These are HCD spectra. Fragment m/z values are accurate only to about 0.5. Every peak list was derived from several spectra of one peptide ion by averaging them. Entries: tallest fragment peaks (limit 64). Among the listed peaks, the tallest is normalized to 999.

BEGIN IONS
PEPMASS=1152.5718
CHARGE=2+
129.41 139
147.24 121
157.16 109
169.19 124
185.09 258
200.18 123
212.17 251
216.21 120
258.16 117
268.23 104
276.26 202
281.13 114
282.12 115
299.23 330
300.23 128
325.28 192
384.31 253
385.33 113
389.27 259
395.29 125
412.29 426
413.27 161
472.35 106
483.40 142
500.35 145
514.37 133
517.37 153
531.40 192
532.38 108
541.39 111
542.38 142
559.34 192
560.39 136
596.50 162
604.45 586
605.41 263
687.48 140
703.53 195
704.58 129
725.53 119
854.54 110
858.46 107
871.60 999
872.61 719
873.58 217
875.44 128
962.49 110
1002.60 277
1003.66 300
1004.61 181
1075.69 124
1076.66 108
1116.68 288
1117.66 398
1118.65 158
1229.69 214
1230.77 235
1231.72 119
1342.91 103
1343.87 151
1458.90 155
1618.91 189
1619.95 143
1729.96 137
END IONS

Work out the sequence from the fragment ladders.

With m/z 1152.5718 and charge 2+, the precursor has a neutral mass of 2303.129 Da.

y series (read from the C-terminus; start 19.018, water plus a proton):
y1 147.24: +128.22 = K/Q
y2 276.26: +129.02 = E
y3 389.27: +113.01 = L/I
y4 517.37: +128.10 = K/Q
y5 604.45: +87.08 = S
y6 703.53: +99.08 = V
y8 871.60: +168.07 = a gap that fits A + P (order open)
y9 1002.60: +131.00 = M
y10 1116.68: +114.08 = N
y11 1229.69: +113.01 = L/I
y12 1342.91: +113.22 = L/I
Mass difference, last y ion to MH+: 961.23 = unidentified residues

The b ions, taken from the N-terminus, build up from a proton (1.007):
b2 185.09: +184.08 = a gap that fits A + L/I, or P + S (order open)
b3 299.23: +114.14 = N
b4 412.29: +113.06 = L/I
b5 559.34: +147.05 = F
b6 687.48: +128.14 = K/Q
b8 962.49: +275.01 = a gap that fits F + K/Q, or K/Q + M(+15.99) (order open)
b9 1075.69: +113.20 = L/I

Partial sequence: {184.08}NLF(K/Q){275.01}LLNM{168.07}VS(K/Q)LE(K/Q). Read L as L or I.

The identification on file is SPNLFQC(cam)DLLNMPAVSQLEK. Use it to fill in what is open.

SP accounts for the 184.08 gap (calc. 184.085).
C(cam)D accounts for the 275.01 gap (calc. 275.058).
PA accounts for the 168.07 gap (calc. 168.090).
Whole peptide: calculated 2303.129 Da, measured 2303.129.

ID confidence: firm, 99%
Labelled peaks: 871.60 [y8+] | 872.61 [y8+ M+1] | 604.45 [y5+] | 412.29 [b4+] | 299.23 [b3+] | 1003.66 [y17++] | 1116.68 [y10+] | 1002.60 [y9+] | 605.41 [y5+ M+1] | 389.27 [y3+] | 185.09 [b2+] | 384.31 [a4+] | 1229.69 [y11+] | 276.26 [y2+] | 703.53 [y6+] | 559.34 [b5+] | 531.40 [a5+] | 413.27 [b4+ M+1] | 517.37 [y4+] | 500.35 [y4-NH3+] | 542.38 [b5-NH3+] | 687.48 [b6+] | 395.29 [b4-NH3+] | 1075.69 [b9+] | 147.24 [y1+] | 258.16 [y2-H2O+] | 282.12 [b3-NH3+] | 281.13 [b3-H2O+] | 541.39 [b5-H2O+] | 962.49 [b8+] | 854.54 [y8-NH3+] | 157.16 [a2+] | 1342.91 [y12+]